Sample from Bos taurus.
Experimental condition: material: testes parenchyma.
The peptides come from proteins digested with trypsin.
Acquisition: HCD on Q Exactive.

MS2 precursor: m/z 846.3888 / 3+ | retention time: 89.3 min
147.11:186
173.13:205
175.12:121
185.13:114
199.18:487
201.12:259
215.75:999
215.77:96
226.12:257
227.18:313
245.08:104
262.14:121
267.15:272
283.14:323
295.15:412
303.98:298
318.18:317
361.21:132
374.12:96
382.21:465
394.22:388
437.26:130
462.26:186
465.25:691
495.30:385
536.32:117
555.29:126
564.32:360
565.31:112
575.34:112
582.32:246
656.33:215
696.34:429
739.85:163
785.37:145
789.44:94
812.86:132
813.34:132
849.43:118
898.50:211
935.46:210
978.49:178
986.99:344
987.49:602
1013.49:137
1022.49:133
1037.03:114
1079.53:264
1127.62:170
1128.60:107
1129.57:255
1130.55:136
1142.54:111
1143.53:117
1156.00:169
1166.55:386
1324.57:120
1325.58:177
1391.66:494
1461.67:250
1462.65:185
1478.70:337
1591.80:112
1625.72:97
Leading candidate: ILAEDEELYGDFEDLETGDVHK, strong
Mods: none
Molecular formula: C111H165N25O43
Calculated monoisotopic mass: 2536.1493 Da
Precursor mass error: -1.9 ppm
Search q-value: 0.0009
From protein: BMS1 ribosome biosis factor (BMS1, E1BPP2)
Explained peaks:
a2	199.18
b2	227.18
y2-NH3	267.15
y13	1461.67
y6	656.33
y1	147.11
y20²⁺	1156.00
y9	1013.49
y14²⁺	812.86
y5	555.29
y10	1142.54